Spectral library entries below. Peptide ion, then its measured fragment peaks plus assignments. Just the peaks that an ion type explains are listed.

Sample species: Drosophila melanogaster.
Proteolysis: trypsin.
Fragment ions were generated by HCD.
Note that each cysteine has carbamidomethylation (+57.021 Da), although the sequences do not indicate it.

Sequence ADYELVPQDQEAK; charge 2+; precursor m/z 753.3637
129.103: 2 "y1-H2O" | 136.076: 25 "immonium Y" | 147.114: 2 "y1" | 185.166: 1 "int LV-CO" | 187.072: 2 "b2" | 213.161: 2 "int LV"
215.140: 1 "int EL-CO" | 218.151: 2 "y2" | 226.120: 3 "int PQ" | 243.135: 3 "int EL" | 251.104: 2 "int DY-CO" | 265.119: 3 "int YE-CO"
279.099: 3 "int DY" | 293.115: 16 "int YE" | 324.193: 1 "int ELV-H2O" | 341.147: 3 "int PQD" | 342.203: 1 "int ELV" | 350.136: 8 "b3"
406.199: 11 "int YEL" | 408.142: 5 "int DYE" | 451.184: 3 "a4" | 457.244: 1 "y4-H2O" | 458.226: 2 "y4-NH3" | 461.169: 3 "b4-H2O"
469.207: 3 "int PQDQ" | 475.254: 4 "y4" | 479.180: 15 "b4" | 505.269: 1 "y9-H2O²⁺" | 521.227: 5 "int DYEL" | 564.270: 5 "a5"
574.253: 3 "b5-H2O" | 590.281: 5 "y5" | 592.264: 12 "b5" | 598.250: 6 "int PQDQE" | 663.333: 2 "a6" | 669.287: 6 "int PQDQEA"
691.332: 2 "b6" | 701.315: 1 "y6-NH3" | 718.341: 2 "y6" | 797.383: 3 "y7-H2O" | 798.373: 2 "y7-NH3" | 815.394: 100 "y7"
914.462: 18 "y8" | 1027.548: 8 "y9" | 1156.590: 3 "y10"
Confidence: 0.99